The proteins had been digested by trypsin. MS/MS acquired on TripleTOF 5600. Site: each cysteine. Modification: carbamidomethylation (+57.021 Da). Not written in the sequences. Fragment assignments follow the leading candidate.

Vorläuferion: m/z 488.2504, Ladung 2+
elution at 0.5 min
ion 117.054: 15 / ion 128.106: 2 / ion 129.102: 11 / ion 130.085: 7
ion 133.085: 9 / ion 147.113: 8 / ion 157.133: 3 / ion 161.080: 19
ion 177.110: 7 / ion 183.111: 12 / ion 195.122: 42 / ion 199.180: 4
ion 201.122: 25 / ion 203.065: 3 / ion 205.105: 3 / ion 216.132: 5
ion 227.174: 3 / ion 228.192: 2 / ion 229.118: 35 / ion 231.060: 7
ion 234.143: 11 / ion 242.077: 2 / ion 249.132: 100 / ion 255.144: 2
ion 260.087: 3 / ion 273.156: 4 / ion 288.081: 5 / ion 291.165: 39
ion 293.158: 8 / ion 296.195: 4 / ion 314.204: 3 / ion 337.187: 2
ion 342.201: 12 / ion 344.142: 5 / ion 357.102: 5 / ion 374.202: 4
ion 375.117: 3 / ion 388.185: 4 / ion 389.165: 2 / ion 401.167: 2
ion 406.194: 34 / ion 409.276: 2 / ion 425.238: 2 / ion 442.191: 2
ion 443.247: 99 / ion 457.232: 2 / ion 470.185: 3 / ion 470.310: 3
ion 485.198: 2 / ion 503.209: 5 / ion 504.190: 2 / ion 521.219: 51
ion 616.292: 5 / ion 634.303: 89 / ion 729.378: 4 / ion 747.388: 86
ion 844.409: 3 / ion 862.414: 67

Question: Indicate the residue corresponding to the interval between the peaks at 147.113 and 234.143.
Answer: A residue mass of 87.032, that of serine (S), matches the observed gap of 87.030.

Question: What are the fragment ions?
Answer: 147.113 y1+, 234.143 y2+, 291.165 y3+, 406.194 y4+, 521.219 y5+, 634.303 y6+, 747.388 y7+, 374.202 y7++, 862.414 y8+, 229.118 b2+, 342.201 b3+, 129.102 y1-H2O+, 130.085 y1-NH3+, 216.132 y2-H2O+, 273.156 y3-H2O+, 388.185 y4-H2O+, 389.165 y4-NH3+, 503.209 y5-H2O+, 504.190 y5-NH3+, 616.292 y6-H2O+, 729.378 y7-H2O+, 844.409 y8-H2O+, 201.122 a2+, 314.204 a3+, 199.180 int. IL-CO, 203.065 int. DD-CO, 227.174 int. IL, 231.060 int. DD, 242.077 int. DGS-H2O, 260.087 int. DGS, 288.081 int. DDG, 344.142 int. LDD, 375.117 int. DDGS, 401.167 int. LDDG, 457.232 int. DILD

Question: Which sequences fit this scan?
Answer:
- LDILDDGSK, 90%

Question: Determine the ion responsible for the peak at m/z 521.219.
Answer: The peak at m/z 521.219 comes from y5+, that is, the last 5 residues (DDGSK), charge 1+.

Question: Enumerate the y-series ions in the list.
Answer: y1, y2, y3, y4, y5, y6, y7 and y8.

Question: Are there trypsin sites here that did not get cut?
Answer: None.